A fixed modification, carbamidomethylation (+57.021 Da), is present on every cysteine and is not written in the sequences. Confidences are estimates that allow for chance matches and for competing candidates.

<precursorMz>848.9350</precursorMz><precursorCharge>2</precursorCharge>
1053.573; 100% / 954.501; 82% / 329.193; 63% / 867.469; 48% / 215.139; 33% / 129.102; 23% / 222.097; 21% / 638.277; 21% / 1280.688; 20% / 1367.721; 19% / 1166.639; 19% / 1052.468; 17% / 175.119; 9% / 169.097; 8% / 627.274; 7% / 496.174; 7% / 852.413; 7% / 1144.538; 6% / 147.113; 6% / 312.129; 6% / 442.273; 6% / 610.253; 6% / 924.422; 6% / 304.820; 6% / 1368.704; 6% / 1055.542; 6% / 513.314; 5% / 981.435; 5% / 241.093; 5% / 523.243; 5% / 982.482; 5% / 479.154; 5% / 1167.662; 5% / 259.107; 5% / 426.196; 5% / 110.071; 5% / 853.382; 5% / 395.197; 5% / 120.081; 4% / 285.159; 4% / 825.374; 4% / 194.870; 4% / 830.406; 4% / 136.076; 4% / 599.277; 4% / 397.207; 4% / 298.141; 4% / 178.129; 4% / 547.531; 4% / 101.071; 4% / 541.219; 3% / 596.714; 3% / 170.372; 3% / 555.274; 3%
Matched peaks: y1 at 175.119, y3 at 329.193, y4 at 442.273, y5 at 513.314, y8 at 867.469, y9 at 954.501, y10 at 1053.573, y11 at 1166.639, y12 at 1280.688, y13 at 1367.721, b3 at 259.107, b9 at 830.406, b3-H2O at 241.093, b4-H2O at 312.129, b7-NH3 at 627.274, PQEA internal at 426.196, immonium Q at 101.071
Match: GNSASNIVSPQEALPGR, near certain
Mods: none
Chemical formula: C70H117N23O26
Monoisotopic mass: 1695.8540 Da
Bonds covered: 11 of 16
Protein: Mitochondrial peptide methionine sulfoxide reductase (MSRA, Q9UJ68)
Position in protein: 24-40
Neutral mass: 1695.855 Da
Residues whose order the peaks leave open: G1-S3, P10-E12, P15-G16

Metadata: The sample was taken from Homo sapiens. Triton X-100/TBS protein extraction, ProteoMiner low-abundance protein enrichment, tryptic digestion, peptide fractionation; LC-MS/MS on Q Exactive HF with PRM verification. Experimental condition: material: liver tissue; method: LC-MS/MS, Q Exactive HF. How were the ions fragmented? By HCD.